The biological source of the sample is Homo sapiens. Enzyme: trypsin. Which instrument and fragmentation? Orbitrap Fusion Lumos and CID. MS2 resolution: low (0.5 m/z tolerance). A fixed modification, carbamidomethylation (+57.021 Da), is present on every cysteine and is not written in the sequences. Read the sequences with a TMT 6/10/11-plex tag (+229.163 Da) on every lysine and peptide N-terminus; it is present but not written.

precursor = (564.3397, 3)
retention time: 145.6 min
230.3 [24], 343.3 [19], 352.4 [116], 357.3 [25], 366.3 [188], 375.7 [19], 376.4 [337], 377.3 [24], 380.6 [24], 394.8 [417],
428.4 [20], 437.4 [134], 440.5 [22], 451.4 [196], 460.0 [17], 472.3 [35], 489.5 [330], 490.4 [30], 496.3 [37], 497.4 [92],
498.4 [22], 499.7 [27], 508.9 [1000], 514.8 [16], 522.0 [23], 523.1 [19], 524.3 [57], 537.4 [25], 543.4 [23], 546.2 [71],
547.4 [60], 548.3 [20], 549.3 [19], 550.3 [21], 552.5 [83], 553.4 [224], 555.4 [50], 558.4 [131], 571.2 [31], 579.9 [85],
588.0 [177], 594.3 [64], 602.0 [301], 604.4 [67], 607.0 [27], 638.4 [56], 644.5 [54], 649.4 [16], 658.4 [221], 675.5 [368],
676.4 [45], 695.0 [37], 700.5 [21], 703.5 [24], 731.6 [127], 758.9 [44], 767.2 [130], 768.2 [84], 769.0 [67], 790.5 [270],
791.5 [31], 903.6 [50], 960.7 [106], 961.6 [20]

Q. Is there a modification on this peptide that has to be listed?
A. No, there is none to report.

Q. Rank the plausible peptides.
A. PLGPHGLDWLK
P(correct): 99%

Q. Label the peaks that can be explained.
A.
366.3  b5(2+)
376.4  y1
377.3  y1+i
394.8  b6(2+)
440.5  b2
451.4  b7(2+)
489.5  y2
490.4  y2+i
497.4  b3
498.4  b3+i
508.9  b8(2+)
558.4  precursor-H2O(3+)
602.0  b9(2+)
658.4  b10(2+) or y3-NH3
675.5  y3
676.4  y3+i
731.6  b5
790.5  y4
791.5  y4+i
903.6  y5
960.7  y6
961.6  y6+i

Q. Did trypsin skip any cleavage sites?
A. No missed cleavages.

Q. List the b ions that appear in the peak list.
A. b2, b3, b5, b6, b7, b8 and b9.